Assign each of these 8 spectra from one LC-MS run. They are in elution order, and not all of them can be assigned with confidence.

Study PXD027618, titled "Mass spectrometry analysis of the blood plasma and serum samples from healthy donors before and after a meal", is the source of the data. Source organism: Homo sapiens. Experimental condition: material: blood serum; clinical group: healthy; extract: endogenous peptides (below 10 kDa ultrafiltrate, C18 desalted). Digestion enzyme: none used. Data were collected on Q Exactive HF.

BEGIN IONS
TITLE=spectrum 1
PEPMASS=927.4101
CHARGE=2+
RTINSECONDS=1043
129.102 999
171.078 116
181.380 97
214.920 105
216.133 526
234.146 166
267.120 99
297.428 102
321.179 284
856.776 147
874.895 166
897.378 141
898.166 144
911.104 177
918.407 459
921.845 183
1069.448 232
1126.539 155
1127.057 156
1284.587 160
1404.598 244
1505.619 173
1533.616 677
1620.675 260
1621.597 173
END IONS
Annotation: 234.15 y2 | 321.18 y3 | 897.38 b8 | 1069.45 b10 | 1404.60 b13 | 1533.62 b14 | 1620.68 b15 | 874.90 b16^2+ | 216.13 y2-18 | 171.08 b2-18 | 918.41 precursor-18^2+
Proposed sequence: TSSTSYNRGDSTFESKS
Assignment confidence: good, 90%
Share of listed intensity explained: 53% | Organism: Homo sapiens | Stretches of unproven order: T1-R8, G9-D10, S11-F13

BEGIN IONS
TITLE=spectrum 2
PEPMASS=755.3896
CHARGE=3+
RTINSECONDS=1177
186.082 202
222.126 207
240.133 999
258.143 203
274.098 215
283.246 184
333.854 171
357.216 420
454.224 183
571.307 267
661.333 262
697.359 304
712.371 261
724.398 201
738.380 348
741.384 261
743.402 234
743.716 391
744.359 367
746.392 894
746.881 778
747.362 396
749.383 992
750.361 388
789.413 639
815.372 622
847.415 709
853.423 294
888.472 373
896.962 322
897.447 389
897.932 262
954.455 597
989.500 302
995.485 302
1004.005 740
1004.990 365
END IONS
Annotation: 661.33 y8 | 789.41 y9 | 888.47 y10 | 989.50 y11 | 697.36 y14^2+ | 847.42 y17^2+ | 896.96 y18^2+ | 954.46 y19^2+ | 1004.01 y20^2+ | 712.37 y21^3+ | 258.14 b2 | 357.22 b3 | 571.31 b5 | 738.38 b13^2+ | 995.49 y20-17^2+ | 240.13 b2-18 | 454.22 b4-18 | 853.42 b8-18 | 749.38 precursor-18^3+
Proposed sequence: EKVDVGKDQEFTVKSKGAGGQG
Assignment confidence: good, 90%
Share of listed intensity explained: 57% | Organism: Homo sapiens | Stretches of unproven order: G6-D8, Q9-F11, S15-G22

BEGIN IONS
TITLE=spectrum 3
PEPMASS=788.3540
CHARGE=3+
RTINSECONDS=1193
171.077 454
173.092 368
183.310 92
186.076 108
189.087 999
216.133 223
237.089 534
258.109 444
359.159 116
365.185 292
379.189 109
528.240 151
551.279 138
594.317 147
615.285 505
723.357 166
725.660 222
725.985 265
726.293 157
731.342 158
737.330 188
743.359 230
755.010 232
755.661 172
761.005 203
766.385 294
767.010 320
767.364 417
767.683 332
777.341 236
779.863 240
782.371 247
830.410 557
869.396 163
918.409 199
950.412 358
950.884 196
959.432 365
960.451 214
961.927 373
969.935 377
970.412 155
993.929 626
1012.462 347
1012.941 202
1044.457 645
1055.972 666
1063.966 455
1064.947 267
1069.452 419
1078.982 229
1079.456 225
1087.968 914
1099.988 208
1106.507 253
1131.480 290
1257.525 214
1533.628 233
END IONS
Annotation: 237.09 y2 | 365.19 y3 | 528.24 y4 | 615.29 y5 | 743.36 y6 | 830.41 y7 | 959.43 y8 | 1106.51 y9 | 950.41 y16^2+ | 993.93 y17^2+ | 1044.46 y18^2+ | 1087.97 y19^2+ | 725.66 y19^3+ | 1131.48 y20^2+ | 189.09 b2 | 1069.45 b10 | 1257.53 b12 | 1533.63 b14 | 918.41 b17^2+ | 1063.97 b19^2+ | 173.09 y2-64 | 551.28 y5-64 | 961.93 y17-64^2+ | 1012.46 y18-64^2+ | 1055.97 y19-64^2+ | 1078.98 y19-18^2+ | 1079.46 y19-17^2+ | 171.08 b2-18 | 258.11 b3-18 | 359.16 b4-18 | 767.01 precursor-64^3+ | 782.37 precursor-18^3+ | 216.13 internal-SK | 379.19 internal-KSY | 725.99 y19^3+ iso1 | 960.45 y8 iso1
Proposed sequence: TSSTSYNRGDSTFESKSYKM[Oxidation]A
Assignment confidence: firm, 99%
Share of listed intensity explained: 74% | Organism: Homo sapiens | Stretches of unproven order: Y6-D10, S11-T12, M20-A21

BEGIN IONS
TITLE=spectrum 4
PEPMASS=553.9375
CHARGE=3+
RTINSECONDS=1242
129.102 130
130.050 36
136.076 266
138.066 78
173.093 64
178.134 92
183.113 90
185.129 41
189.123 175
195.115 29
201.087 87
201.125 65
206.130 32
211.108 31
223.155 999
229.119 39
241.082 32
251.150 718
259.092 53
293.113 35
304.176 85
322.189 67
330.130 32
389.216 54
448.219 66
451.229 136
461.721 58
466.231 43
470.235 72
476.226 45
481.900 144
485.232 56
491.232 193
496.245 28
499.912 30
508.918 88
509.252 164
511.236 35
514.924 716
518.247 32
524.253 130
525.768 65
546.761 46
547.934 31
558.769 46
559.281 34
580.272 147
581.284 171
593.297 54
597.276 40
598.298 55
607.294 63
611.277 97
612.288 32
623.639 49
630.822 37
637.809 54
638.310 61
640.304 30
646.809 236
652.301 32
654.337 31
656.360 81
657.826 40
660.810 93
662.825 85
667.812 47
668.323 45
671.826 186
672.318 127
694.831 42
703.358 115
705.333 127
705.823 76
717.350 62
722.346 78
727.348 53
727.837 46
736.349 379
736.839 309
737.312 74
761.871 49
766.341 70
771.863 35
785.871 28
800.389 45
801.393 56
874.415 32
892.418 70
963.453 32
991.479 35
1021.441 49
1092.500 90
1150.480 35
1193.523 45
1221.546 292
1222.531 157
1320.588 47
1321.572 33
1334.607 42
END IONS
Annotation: 189.12 y2 | 705.33 y12^2+ | 761.87 y13^2+ | 251.15 b2 | 322.19 b3 | 451.23 b4 | 580.27 b5 | 766.34 b7 | 461.72 b8^2+ | 525.77 b9^2+ | 607.29 b10^2+ | 671.83 b11^2+ | 736.35 b12^2+ | 785.87 b13^2+ | 991.48 y8-18 | 496.25 y8-18^2+ | 1320.59 y11-18 | 1321.57 y11-17 | 660.81 y11-18^2+ | 304.18 b3-18 | 598.30 b10-18^2+ | 662.83 b11-18^2+ | 727.35 b12-18^2+ | 727.84 b12-17^2+ | 223.16 a2 | 547.93 precursor-18^3+ | 173.09 internal-AE-28 | 185.13 internal-IA | 201.09 internal-AE | 201.13 internal-EV-28 | 211.11 internal-EV-18 | 229.12 internal-EV | 241.08 internal-EE-18 | 259.09 internal-EE | 293.11 internal-YE | 330.13 internal-AEE | 136.08 imm. Y | 672.32 b11^2+ iso1 | 705.82 y12^2+ iso1 | 736.84 b12^2+ iso1
Proposed sequence: HIAEEADRKYEEVA
Assignment confidence: firm, 99%
Share of listed intensity explained: 51% | Stretches of unproven order: A6-D7

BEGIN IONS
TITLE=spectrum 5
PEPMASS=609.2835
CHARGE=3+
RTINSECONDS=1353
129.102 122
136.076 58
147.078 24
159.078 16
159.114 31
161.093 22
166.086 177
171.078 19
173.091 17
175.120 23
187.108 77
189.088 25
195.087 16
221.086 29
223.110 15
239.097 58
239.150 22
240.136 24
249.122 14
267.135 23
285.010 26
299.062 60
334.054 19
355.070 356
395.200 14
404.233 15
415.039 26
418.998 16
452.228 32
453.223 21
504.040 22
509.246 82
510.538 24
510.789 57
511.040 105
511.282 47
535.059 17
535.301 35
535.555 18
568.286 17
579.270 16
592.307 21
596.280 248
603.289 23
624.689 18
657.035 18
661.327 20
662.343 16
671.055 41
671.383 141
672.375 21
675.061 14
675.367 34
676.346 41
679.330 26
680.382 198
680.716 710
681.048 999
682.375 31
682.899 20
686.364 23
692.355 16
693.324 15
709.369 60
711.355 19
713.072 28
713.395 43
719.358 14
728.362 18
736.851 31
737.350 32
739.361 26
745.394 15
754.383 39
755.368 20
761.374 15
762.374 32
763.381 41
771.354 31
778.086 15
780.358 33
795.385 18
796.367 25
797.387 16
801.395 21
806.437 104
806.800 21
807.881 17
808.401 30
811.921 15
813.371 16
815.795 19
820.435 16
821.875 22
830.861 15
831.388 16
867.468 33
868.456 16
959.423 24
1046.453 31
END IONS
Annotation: 166.09 y1 | 267.14 y2 | 796.37 y7 | 959.42 y8 | 1046.45 y9 | 404.23 b3 | 592.31 b5 | 679.33 b6 | 780.36 b7 | 736.85 b13^2+ | 830.86 b15^2+ | 249.12 y2-18 | 239.15 b2-18 | 240.14 b2-17 | 661.33 b6-18 | 762.37 b7-18 | 763.38 b7-17 | 771.35 b14-18^2+ | 821.88 b15-18^2+ | 603.29 precursor-18^3+ | 136.08 imm. Y | 737.35 b13^2+ iso1
Proposed sequence: KQFTSSTSYNRGDSTF
Assignment confidence: good, 90%
Share of listed intensity explained: 13% | Organism: Homo sapiens | Stretches of unproven order: K1-F3, T4-S5, N10-D13

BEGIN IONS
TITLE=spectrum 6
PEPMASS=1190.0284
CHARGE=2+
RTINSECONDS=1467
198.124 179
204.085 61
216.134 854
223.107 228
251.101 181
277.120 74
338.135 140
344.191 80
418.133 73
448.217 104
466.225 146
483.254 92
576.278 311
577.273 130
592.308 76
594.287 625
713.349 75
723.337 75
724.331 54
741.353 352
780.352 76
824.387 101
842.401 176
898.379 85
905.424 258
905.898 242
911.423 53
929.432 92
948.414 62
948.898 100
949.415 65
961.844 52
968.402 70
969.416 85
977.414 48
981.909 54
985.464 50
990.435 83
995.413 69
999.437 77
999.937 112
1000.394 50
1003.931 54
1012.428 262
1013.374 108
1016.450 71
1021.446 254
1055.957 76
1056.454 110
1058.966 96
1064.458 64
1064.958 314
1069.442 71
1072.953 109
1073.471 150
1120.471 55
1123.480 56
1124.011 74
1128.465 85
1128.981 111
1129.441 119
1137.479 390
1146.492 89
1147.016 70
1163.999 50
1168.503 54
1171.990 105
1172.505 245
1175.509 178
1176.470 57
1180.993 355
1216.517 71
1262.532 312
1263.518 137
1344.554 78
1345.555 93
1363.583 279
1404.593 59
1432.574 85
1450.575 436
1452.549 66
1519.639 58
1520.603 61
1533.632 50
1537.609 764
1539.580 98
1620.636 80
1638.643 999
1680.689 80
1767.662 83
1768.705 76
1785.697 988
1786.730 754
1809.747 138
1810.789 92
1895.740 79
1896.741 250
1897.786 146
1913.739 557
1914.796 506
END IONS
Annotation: 898.38 y8 | 1012.43 y9 | 1175.51 y10 | 1262.53 y11 | 1363.58 y12 | 1450.58 y13 | 1537.61 y14 | 1638.64 y15 | 1785.70 y16 | 1913.74 y17 | 1021.45 y18^2+ | 1064.96 y19^2+ | 1146.49 y20^2+ | 251.10 b2 | 338.14 b3 | 466.23 b4 | 594.29 b5 | 741.35 b6 | 842.40 b7 | 929.43 b8 | 1016.45 b9 | 1809.75 b16 | 905.42 b16^2+ | 948.90 b17^2+ | 999.44 b18^2+ | 1072.95 b19^2+ | 1137.48 b20^2+ | 995.41 y9-17 | 1345.56 y12-18 | 1432.57 y13-18 | 1519.64 y14-18 | 1520.60 y14-17 | 1620.64 y15-18 | 1767.66 y16-18 | 1768.71 y16-17 | 1895.74 y17-18 | 1896.74 y17-17 | 948.41 y17-18^2+ | 1055.96 y19-18^2+ | 1056.45 y19-17^2+ | 448.22 b4-18 | 576.28 b5-18 | 577.27 b5-17 | 723.34 b6-18 | 724.33 b6-17 | 824.39 b7-18 | 911.42 b8-18 | 990.44 b18-18^2+ | 1064.46 b19-17^2+ | 1128.47 b20-18^2+ | 1128.98 b20-17^2+ | 223.11 a2 | 713.35 a6 | 1180.99 precursor-18^2+ | 198.12 internal-SK-18 | 216.13 internal-SK | 277.12 internal-FE | 344.19 internal-SKQ | 949.42 b17^2+ iso1 | 999.94 b18^2+ iso1 | 1073.47 b19^2+ iso1 | 1263.52 y11 iso1
Proposed sequence: SYSKQFTSSTSYNRGDSTFES
Assignment confidence: firm, 99%
Share of listed intensity explained: 75% | Organism: Homo sapiens | Stretches of unproven order: R14-D16

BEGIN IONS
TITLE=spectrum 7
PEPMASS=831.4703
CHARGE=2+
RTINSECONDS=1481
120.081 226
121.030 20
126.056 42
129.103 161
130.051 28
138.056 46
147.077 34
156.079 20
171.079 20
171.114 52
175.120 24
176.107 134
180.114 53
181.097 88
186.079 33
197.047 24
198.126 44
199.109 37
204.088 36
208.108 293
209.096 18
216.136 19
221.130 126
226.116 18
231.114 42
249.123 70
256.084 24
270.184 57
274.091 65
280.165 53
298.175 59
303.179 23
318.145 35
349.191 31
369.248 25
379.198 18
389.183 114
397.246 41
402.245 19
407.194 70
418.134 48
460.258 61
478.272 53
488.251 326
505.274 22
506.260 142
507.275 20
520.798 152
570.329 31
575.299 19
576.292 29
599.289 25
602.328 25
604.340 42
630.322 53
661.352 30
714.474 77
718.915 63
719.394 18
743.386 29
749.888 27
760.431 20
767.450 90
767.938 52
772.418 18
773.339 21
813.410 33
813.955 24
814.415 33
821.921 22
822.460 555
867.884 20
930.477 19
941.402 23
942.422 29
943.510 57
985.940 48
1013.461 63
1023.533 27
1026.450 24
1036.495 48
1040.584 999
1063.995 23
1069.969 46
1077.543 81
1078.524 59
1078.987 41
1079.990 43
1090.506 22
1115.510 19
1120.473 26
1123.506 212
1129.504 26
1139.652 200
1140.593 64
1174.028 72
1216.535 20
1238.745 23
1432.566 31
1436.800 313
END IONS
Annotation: 175.12 y1 | 303.18 y2 | 402.25 y3 | 714.47 y6 | 943.51 y9 | 1040.58 y10 | 520.80 y10^2+ | 1139.65 y11 | 570.33 y11^2+ | 1238.75 y12 | 1436.80 y14 | 718.92 y14^2+ | 767.45 y15^2+ | 226.12 b2 | 719.39 b7 | 1023.53 y10-17 | 208.11 b2-18 | 209.10 b2-17 | 407.19 b4-17 | 505.27 b5-18 | 506.26 b5-17 | 604.34 b6-18 | 930.48 b10-18 | 198.13 a2 | 822.46 precursor-18^2+ | 171.11 internal-PT-28 | 181.10 internal-PT-18 | 199.11 internal-PT | 280.17 internal-PTV-18 | 298.18 internal-PTV | 397.25 internal-PTVV | 767.94 y15^2+ iso1
Proposed sequence: QPPTVVPGGDLAKVQR
Assignment confidence: firm, 99%
Share of listed intensity explained: 52% | Stretches of unproven order: P3-T4, G8-D10, L11-K13
Looks chimeric with: FTSSTSYNRGDSTFESKSYKMA (3+, m/z 832.05): 249.12 b2 | 349.19 y3 | 599.29 y5 | 814.42 y7 | 1216.54 b11

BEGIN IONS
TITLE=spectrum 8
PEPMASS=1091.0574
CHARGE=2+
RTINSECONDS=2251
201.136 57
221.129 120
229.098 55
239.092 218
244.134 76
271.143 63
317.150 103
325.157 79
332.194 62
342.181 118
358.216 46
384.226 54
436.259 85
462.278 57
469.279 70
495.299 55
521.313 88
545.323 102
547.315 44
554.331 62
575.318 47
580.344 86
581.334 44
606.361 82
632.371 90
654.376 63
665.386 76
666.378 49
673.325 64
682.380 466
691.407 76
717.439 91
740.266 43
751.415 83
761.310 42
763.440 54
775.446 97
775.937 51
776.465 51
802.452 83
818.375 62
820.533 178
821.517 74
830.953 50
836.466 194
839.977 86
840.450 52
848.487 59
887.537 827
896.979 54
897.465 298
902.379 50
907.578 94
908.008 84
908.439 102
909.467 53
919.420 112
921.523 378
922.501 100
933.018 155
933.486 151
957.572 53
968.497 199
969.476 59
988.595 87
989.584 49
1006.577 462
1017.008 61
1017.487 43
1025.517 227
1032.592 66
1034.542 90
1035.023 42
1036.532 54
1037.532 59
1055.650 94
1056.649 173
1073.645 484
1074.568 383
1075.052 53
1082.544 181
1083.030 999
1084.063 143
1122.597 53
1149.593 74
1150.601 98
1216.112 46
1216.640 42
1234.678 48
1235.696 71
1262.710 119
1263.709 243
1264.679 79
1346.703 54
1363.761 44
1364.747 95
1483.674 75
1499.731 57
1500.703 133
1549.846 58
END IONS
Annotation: 818.38 y8 | 919.42 y9 | 1499.73 y14 | 545.32 b4 | 682.38 b5 | 1036.53 b8 | 575.32 b9^2+ | 1262.71 b10 | 1363.76 b11 | 896.98 b15^2+ | 229.10 y2-18 | 902.38 y9-17 | 1346.70 b11-17 | 830.95 b14-17^2+ | 1082.54 precursor-17^2+ | 1037.53 b8 iso1
Proposed sequence: RQLFHPEQLITGKEDAANN
Assignment confidence: fair, 75%
Close rivals: RQIFHPEQLITGKEDAANN [speculative, 10%]
The I/L forms fit the peaks equally well.